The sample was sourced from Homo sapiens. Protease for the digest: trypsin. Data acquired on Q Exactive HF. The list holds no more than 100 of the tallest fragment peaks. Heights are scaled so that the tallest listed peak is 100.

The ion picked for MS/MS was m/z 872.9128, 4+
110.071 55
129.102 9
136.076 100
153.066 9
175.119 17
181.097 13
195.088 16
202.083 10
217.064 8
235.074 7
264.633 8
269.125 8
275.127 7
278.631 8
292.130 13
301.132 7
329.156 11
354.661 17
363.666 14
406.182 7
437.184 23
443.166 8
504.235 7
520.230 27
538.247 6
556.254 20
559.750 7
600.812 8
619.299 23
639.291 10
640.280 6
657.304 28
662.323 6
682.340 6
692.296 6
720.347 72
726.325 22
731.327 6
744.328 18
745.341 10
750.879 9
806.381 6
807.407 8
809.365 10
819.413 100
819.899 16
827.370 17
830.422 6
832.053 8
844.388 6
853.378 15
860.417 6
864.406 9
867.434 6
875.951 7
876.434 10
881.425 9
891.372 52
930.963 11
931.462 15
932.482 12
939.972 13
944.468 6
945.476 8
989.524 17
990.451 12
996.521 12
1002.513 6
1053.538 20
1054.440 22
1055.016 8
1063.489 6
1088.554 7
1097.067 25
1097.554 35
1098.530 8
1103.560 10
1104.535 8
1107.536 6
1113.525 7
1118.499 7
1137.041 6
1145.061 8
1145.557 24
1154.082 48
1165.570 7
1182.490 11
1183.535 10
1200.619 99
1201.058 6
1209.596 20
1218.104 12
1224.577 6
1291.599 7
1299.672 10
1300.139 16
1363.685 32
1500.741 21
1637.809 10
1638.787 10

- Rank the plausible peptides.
  HGM(ox)TLTSM(ox)YQNSNIQIHHYPNGIVTVNC(cam)AR
Confidence: 99%
Not ruled out: n/a

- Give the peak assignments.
  819.413: y7
136.076: Y immonium
1200.619: y11
720.347: y6
110.071: H immonium
891.372: b8
1154.082: y20++
1363.685: y12
657.304: b6
520.230: y4
1097.067: y19++
1145.557: y20-NH3++
437.184: b8-H2O++
619.299: y5
1054.440: b9
726.325: b7-H2O
1500.741: y13
1053.538: y18++
1209.596: y21-NH3++
556.254: b5
744.328: b7
827.370: b8-CH4SO
989.524: y9
175.119: y1
195.088: b2
931.462: y16-NH3++
363.666: b7-H2O++
939.972: y16++
292.130: int. YQ
1218.104: y21++
996.521: y17++
932.482: y8
1182.490: b10
329.156: b6++
930.963: y16-H2O++
1638.787: y28-H2O++
639.291: b6-H2O
1637.809: y14
1103.560: y10
202.083: int. NS
750.879: y13++
269.125: int. PNG
600.812: y11++
217.064: int. SM(ox)-H2O
278.631: b5++
1145.061: y20-H2O++
443.166: b4
1118.499: b10-CH4SO
275.127: int. HH
875.951: y15++
406.182: y3
1088.554: y19-NH3++
301.132: int. HY
235.074: int. SM(ox)
867.434: y15-NH3++
682.340: y12++
538.247: b5-H2O
692.296: b12++
1063.489: b18++

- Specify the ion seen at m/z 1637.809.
  m/z 1637.809 is assigned as y14, that is, the last 14 residues (HHYPNGIVTVNCAR), charge 1+.

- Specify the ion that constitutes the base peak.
  The identity of the m/z 819.413 peak is y7: the last 7 residues (VTVNCAR), charge 1+.